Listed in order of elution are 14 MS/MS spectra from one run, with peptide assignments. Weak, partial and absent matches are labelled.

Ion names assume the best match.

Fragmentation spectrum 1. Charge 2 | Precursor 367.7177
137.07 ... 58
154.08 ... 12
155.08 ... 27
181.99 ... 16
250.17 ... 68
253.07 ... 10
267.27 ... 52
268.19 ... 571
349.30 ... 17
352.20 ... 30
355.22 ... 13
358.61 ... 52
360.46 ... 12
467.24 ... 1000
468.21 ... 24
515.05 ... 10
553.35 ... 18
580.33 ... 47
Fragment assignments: no assignments
Ranking: not identified

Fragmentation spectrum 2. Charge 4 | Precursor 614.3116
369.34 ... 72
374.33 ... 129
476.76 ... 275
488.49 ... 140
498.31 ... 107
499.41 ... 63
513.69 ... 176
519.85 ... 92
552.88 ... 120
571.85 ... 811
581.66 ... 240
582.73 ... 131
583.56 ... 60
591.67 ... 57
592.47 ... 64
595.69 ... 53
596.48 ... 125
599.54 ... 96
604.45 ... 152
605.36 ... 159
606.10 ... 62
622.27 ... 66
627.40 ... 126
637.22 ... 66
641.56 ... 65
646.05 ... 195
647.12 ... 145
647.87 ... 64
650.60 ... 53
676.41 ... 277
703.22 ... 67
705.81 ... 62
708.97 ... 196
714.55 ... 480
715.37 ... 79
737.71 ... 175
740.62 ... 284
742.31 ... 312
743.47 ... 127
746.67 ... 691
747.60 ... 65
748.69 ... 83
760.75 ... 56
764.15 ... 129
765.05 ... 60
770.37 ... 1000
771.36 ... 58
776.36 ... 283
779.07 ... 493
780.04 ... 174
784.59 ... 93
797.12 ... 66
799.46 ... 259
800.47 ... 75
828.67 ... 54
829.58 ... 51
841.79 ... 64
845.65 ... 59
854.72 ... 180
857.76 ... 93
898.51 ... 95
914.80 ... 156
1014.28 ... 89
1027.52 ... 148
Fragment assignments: 374.33 y6++ | 581.66 y10++ | 646.05 y11++ | 714.55 y12++ | 476.76 y12+++ | 779.07 y13++ | 519.85 y13+++ | 828.67 y14++ | 571.85 y15+++ | 914.80 y16++ | 369.34 b3 | 498.31 b4 | 627.40 b5 | 742.31 b6 | 799.46 b7 | 898.51 b8 | 1027.52 b9 | 740.62 b13++ | 797.12 b14++ | 854.72 b15++ | 1014.28 b17++ | 708.97 b18+++ | 746.67 b19+++ | 770.37 b20+++ | 552.88 y14+++ or y9++ | 743.47 b6 iso1 | 800.47 b7 iso1
Ranking:
- RLVEEN[Deamidated]GVEHEGELDRYPLAK (98%)

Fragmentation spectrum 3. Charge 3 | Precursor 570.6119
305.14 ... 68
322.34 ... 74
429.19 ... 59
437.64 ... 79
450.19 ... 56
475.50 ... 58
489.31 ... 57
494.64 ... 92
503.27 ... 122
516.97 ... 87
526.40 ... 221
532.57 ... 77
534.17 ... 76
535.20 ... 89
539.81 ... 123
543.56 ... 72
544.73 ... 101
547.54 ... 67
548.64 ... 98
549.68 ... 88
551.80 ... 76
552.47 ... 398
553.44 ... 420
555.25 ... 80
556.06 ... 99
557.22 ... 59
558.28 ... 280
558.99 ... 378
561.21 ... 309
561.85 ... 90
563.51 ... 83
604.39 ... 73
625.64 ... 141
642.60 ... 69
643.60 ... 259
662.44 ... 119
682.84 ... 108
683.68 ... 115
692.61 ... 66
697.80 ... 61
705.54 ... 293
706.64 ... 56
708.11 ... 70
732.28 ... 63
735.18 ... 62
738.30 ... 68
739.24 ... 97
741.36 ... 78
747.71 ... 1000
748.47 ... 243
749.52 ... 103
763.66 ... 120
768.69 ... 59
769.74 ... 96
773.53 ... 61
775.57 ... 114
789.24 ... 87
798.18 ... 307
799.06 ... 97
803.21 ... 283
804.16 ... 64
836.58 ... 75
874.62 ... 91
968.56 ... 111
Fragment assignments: 489.31 y4 | 604.39 y5 | 503.27 y8++ | 561.21 y9++ | 625.64 y10++ | 705.54 b6 | 553.44 b9++ | 544.73 b9-H2O++ | 706.64 b6 iso1
Ranking:
- LTVFEDNMRN[Deamidated]NIDK (60%)
- LTVFEDN[Deamidated]MRNNIDK (20%)
- LTVFEDNMRNN[Deamidated]IDK (15%)

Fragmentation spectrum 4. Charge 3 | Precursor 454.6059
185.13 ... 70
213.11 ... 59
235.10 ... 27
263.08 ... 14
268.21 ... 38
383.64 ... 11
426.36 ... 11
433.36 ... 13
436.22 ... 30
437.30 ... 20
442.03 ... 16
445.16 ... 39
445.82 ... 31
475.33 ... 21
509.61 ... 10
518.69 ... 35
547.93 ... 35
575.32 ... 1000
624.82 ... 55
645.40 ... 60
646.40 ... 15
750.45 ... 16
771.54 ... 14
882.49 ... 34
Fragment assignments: 268.21 y2 | 771.54 y7 | 518.69 y9++ | 575.32 y10++ | 624.82 y11++ | 213.11 b2 | 547.93 b10++ | 185.13 a2
Ranking:
- LVIEK[Label:13C(6)15N(2)]PFGSDLK[Label:13C(6)15N(2)] (99%)

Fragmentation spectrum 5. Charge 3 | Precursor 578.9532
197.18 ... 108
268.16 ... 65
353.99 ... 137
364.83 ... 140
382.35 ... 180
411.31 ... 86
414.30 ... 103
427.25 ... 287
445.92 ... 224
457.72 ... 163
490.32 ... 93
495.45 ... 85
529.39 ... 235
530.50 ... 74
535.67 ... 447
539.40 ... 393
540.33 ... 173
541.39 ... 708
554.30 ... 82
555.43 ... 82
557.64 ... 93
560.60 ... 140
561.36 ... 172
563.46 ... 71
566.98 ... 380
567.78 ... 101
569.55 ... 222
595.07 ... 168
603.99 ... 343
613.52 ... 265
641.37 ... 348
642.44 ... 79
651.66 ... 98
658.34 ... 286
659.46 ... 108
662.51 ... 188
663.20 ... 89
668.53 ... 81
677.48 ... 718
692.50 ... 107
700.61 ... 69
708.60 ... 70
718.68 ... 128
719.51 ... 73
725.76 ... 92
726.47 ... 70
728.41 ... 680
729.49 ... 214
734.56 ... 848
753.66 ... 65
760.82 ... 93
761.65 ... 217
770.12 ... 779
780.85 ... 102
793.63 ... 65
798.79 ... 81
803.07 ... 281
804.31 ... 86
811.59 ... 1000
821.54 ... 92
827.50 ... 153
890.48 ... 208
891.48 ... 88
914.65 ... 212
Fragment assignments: 427.25 y3 | 540.33 y4 | 641.37 y5 | 728.41 y6 | 364.83 y6++ | 827.50 y7 | 414.30 y7++ | 914.65 y8 | 457.72 y8++ | 539.40 y9++ | 603.99 y10++ | 677.48 y11++ | 734.56 y12++ | 770.12 y13++ | 197.18 b2 | 268.16 b3 | 382.35 b4 | 529.39 b5 | 658.34 b6 | 821.54 b7 | 411.31 b7++ | 780.85 b14++ | 890.48 b8-H2O | 495.45 b9-H2O++ | 445.92 b8-H2O++ or y11-H2O+++ | 530.50 b5 iso1 | 642.44 y5 iso1 | 659.46 b6 iso1 | 729.49 y6 iso1 | 891.48 b8-H2O iso1
Ranking:
- [Delta:H(2)C(2)]-LGANFEYSVSTLHDR (85%)
- none of these (15%)

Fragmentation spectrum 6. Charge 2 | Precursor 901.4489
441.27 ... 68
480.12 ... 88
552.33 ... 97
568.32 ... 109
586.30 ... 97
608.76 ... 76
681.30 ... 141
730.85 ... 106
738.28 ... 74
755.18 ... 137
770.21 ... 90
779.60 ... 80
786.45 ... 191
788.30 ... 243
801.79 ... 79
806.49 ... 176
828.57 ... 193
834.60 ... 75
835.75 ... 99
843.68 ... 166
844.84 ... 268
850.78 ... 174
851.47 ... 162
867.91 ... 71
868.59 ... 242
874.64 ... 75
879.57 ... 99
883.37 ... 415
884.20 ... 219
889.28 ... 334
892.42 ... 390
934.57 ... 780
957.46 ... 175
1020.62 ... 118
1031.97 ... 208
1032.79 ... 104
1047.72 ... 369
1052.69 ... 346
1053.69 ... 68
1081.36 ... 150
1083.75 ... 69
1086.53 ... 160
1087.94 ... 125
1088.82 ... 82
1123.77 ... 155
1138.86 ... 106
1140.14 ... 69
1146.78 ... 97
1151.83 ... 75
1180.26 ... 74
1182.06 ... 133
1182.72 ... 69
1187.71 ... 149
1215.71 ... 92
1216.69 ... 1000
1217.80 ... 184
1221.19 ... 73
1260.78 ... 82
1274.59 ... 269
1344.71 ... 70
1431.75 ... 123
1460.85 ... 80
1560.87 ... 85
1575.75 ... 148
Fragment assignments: 806.49 y7 | 1020.62 y9 | 1216.69 y11 | 608.76 y11++ | 1431.75 y14 | 1560.87 y15 | 586.30 b6 | 1274.59 b12 | 568.32 b6-H2O | 879.57 b9-H2O | 892.42 p-H2O++ | 1217.80 y11 iso1
Ranking:
- QIESGAPVDVFMSANTK[Label:13C(6)15N(2)] (90%)

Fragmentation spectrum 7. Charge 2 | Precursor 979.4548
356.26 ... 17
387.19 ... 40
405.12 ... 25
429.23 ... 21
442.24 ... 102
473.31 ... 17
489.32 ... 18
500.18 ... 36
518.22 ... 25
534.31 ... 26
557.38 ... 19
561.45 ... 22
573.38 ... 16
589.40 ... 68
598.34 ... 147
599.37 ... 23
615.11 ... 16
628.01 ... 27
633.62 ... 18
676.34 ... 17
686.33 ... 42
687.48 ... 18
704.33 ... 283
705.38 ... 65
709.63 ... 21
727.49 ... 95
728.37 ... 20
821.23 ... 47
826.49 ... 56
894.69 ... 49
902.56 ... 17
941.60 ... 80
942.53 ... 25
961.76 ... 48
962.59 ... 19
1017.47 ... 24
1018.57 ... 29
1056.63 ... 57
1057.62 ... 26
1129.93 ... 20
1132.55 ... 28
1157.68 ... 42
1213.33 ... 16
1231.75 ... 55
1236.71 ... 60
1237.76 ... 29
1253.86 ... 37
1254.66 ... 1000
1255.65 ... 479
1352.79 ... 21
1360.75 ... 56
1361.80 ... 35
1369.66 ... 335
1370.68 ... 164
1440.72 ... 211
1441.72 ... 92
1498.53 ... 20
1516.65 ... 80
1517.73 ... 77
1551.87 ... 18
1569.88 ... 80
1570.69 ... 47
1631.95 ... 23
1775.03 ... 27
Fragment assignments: 442.24 y4 | 598.34 y6 | 727.49 y7 | 826.49 y8 | 941.60 y9 | 1056.63 y10 | 1157.68 y11 | 1254.66 y12 | 628.01 y12++ | 1369.66 y13 | 1440.72 y14 | 1569.88 y15 | 821.23 y16++ | 894.69 y17++ | 518.22 b5 | 589.40 b6 | 704.33 b7 | 902.56 b9 | 1017.47 b10 | 1132.55 b11 | 1231.75 b12 | 1360.75 b13 | 1516.65 b15 | 1631.95 b16 | 1236.71 y12-H2O | 1352.79 y13-NH3 | 500.18 b5-H2O | 686.33 b7-H2O | 561.45 a6 | 599.37 y6 iso1 | 687.48 b7-H2O iso1 | 705.38 b7 iso1 | 728.37 y7 iso1 | 942.53 y9 iso1 | 1057.62 y10 iso1 | 1255.65 y12 iso1 | 1361.80 b13 iso1 | 1370.68 y13 iso1 | 1441.72 y14 iso1 | 1517.73 b15 iso1 | 1570.69 y15 iso1
Ranking:
- LGFAEADPTDDVEGVDAAR[Label:13C(6)15N(4)] (99%)

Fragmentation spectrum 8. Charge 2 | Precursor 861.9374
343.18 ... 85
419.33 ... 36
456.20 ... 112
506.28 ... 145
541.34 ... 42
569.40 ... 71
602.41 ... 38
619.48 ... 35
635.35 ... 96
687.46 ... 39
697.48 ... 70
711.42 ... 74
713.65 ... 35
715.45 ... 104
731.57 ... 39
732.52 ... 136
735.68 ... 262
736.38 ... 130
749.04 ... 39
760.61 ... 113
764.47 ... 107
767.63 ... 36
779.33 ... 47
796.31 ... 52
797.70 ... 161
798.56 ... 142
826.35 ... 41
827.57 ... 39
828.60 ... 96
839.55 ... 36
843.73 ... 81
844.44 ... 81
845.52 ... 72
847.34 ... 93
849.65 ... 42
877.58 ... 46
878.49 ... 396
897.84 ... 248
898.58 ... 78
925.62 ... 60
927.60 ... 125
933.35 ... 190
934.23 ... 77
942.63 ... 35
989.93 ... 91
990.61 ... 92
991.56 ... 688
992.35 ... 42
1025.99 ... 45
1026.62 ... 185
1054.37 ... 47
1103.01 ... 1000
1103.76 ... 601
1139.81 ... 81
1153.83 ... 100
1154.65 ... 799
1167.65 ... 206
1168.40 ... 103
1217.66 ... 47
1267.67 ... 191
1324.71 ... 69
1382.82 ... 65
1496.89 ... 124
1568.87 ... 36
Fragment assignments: 419.33 y3 | 506.28 y4 | 635.35 y5 | 764.47 y6 | 878.49 y7 | 991.56 y8 | 1154.65 y9 | 1267.67 y10 | 1382.82 y11 | 1496.89 y12 | 749.04 y12++ | 456.20 b4 | 569.40 b5 | 732.52 b6 | 845.52 b7 | 1217.66 b10 | 1568.87 b13 | 715.45 b6-NH3 | 828.60 b7-NH3 | 942.63 b8-NH3 | 541.34 a5
Ranking:
- LLNDLYLNEESYTK[Label:13C(6)15N(2)] (99%)

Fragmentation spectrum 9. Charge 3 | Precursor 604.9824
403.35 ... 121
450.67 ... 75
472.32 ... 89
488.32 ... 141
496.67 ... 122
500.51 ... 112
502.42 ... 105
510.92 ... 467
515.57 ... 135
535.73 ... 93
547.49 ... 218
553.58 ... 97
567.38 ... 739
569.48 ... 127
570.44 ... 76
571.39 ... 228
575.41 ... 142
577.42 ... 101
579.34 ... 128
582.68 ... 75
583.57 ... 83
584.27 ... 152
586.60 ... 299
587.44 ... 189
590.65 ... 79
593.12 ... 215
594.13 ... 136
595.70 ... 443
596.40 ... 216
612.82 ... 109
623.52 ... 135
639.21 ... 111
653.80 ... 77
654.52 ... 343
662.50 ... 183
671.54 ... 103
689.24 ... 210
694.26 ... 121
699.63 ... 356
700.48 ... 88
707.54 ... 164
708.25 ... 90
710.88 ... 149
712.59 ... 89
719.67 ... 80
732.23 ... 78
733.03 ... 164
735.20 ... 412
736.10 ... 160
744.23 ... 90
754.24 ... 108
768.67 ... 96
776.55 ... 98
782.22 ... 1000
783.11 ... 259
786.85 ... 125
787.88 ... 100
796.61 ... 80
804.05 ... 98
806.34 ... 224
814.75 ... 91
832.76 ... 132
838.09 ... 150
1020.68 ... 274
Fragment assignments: 472.32 y4 | 571.39 y5 | 488.32 b5 | 450.67 b9++ | 500.51 b10++ | 535.73 b11++ | 586.60 b12++ | 671.54 b14++ | 796.61 y8-H2O | 654.52 y13-H2O++
Ranking:
- STDALLNNAVATAVETGR[Label:13C(6)15N(4)] (65%)
- none of these (35%)

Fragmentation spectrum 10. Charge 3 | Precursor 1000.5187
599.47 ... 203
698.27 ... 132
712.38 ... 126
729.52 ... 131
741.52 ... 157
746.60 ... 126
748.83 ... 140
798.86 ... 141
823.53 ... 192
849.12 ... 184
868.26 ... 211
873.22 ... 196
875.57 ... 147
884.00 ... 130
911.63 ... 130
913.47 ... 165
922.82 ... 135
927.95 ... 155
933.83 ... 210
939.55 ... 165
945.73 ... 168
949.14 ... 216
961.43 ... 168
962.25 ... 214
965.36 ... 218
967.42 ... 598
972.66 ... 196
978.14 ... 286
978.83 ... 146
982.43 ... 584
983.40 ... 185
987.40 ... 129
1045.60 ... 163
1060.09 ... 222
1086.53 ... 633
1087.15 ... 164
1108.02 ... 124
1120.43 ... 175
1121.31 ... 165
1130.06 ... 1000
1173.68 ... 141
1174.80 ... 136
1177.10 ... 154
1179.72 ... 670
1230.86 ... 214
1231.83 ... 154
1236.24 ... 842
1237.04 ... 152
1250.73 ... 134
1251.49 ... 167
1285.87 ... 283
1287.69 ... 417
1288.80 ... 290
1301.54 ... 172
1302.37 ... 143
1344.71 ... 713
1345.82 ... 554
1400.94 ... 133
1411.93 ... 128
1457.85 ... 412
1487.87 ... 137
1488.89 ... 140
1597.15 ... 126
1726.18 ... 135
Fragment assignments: 823.53 y8 | 748.83 y14++ | 849.12 y16++ | 913.47 y17++ | 949.14 y18++ | 1086.53 y21++ | 1130.06 y22++ | 1179.72 y23++ | 1236.24 y24++ | 1285.87 y25++ | 741.52 b7 | 1230.86 b24++
Ranking:
- NADEVIVSSTSAEVTPVIK[Label:13C(6)15N(2)]LDGEPVNDGK[Label:13C(6)15N(2)] (90%)

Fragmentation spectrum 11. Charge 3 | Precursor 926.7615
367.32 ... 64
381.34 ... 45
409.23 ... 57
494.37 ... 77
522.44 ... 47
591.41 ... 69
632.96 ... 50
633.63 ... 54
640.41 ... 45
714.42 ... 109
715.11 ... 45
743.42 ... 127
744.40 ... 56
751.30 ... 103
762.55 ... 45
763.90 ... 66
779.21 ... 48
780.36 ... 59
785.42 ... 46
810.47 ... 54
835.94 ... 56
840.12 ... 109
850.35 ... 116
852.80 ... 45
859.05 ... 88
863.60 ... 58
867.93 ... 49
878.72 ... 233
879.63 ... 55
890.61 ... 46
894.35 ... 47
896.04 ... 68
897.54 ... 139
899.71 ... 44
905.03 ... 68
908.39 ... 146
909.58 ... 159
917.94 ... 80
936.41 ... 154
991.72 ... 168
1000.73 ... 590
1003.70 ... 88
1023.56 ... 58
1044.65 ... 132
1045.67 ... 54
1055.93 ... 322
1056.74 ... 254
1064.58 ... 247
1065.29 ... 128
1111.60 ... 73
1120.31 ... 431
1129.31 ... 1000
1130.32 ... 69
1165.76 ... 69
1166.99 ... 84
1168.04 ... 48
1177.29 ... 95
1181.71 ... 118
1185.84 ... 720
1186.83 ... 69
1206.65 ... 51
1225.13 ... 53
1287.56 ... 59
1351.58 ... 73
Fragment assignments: 367.32 y3 | 640.41 y6 | 810.47 y8 | 897.54 y9 | 1044.65 y10 | 1181.71 y11 | 591.41 y11++ | 714.42 y13++ | 763.90 y14++ | 850.35 y16++ | 878.72 y17++ | 936.41 y18++ | 1000.73 y19++ | 1064.58 y20++ | 1129.31 y21++ | 1185.84 y22++ | 840.12 y23+++ | 409.23 b4 | 522.44 b5 | 908.39 b8 | 1023.56 b9 | 1351.58 b13 | 867.93 b16++ | 1206.65 b23++ | 991.72 y19-H2O++ | 1120.31 y21-H2O++ | 762.55 b7-NH3 | 890.61 b8-H2O | 859.05 y24+++ or b16-H2O++ | 1045.67 y10 iso1
Ranking:
- GFGFIEQEN[Deamidated]GGDVFVHFSGIASDGYK (90%)

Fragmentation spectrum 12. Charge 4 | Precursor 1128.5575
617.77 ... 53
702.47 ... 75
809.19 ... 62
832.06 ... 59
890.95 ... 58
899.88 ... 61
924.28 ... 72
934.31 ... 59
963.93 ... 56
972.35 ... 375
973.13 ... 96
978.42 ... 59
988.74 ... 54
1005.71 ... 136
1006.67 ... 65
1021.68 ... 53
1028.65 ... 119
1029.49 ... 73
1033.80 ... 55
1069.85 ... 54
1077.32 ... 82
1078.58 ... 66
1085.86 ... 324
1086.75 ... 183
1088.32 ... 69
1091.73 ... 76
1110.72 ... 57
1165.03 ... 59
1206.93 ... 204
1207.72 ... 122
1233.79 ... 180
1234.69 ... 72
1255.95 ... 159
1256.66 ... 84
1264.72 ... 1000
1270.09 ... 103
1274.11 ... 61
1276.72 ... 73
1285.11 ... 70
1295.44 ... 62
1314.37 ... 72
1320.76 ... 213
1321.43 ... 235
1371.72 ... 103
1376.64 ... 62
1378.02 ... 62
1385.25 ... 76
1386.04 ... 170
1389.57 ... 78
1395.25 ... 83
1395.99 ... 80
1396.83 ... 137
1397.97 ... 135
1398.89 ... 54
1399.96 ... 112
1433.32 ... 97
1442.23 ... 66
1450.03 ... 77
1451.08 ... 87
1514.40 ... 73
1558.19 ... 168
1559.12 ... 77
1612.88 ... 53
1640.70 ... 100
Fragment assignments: 702.47 y6 | 809.19 y14++ | 972.35 y16++ | 1028.65 y17++ | 1085.86 y18++ | 1206.93 y20++ | 1320.76 y22++ | 1385.25 y23++ | 1450.03 y24++ | 1514.40 y25++ | 1558.19 y26++ | 1005.71 b10 | 1233.79 b12 | 1396.83 b13 | 1612.88 b15 | 1006.67 b10 iso1 | 1234.69 b12 iso1 | 1397.97 b13 iso1
Ranking:
- SVQALANHAIDLYSEEEIDELNIYYSHYVSVLENKPTSR selected as M+1 (70%)
- SVQALANHAIDLYSEEEIDELN[Deamidated]IYYSHYVSVLENKPTSR (10%)
- SVQALANHAIDLYSEEEIDELNIYYSHYVSVLEN[Deamidated]KPTSR (5%)
- none of these (15%)

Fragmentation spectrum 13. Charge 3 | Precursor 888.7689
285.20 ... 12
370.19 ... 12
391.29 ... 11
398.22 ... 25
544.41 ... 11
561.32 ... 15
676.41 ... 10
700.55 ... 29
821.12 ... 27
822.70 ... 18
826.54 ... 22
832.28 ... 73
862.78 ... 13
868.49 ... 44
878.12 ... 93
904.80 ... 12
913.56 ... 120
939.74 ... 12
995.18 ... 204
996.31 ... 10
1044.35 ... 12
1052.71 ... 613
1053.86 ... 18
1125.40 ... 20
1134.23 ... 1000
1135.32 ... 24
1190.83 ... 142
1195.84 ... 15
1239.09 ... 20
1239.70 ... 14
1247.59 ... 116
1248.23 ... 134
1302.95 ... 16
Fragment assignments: 700.55 y11++ | 821.12 y13++ | 878.12 y14++ | 913.56 y15++ | 995.18 y16++ | 1052.71 y17++ | 1134.23 y18++ | 1190.83 y19++ | 832.28 y20+++ | 398.22 b4 | 1247.59 y20++ or b11-H2O
Ranking:
- AVNLYDYANQLEQALR[Label:13C(6)15N(4)]ESEEYK[Label:13C(6)15N(2)] (90%)

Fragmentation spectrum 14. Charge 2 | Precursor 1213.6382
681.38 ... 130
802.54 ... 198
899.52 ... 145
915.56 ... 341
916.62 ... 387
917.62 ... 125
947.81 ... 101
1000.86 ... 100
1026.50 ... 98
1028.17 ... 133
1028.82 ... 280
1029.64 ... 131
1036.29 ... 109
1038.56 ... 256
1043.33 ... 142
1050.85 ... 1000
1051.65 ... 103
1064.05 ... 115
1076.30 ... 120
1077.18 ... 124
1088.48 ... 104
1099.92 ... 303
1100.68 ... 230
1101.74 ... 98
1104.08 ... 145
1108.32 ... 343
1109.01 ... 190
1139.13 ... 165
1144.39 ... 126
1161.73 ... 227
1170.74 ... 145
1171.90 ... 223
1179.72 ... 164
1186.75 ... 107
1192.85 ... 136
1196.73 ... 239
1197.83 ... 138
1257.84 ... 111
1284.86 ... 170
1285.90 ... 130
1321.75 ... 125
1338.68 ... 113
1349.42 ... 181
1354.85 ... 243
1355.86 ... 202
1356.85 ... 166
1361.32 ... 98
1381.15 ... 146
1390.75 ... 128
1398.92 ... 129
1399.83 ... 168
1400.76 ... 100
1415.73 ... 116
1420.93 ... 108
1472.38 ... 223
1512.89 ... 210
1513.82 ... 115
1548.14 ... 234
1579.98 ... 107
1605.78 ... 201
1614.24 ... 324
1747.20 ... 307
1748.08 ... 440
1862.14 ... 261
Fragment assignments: 802.54 y8 | 915.56 y9 | 1028.82 y10 | 1099.92 y11 | 1170.74 y12 | 1354.85 y14 | 681.38 b7 | 1398.92 b14 | 1029.64 y10 iso1 | 1355.86 y14 iso1
Ranking:
- [Delta:H(2)C(2)]-SVDPAANPYMALAAILEAGLDGIK (35%)
- none of these (65%)

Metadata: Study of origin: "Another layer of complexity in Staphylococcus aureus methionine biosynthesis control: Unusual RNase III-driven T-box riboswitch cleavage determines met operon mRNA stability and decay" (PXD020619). Biological source: Staphylococcus aureus subsp. aureus str. Newman. Proteins were subjected to digestion with trypsin. The fragments were produced by CID. MS2 resolution: low (0.5 m/z tolerance).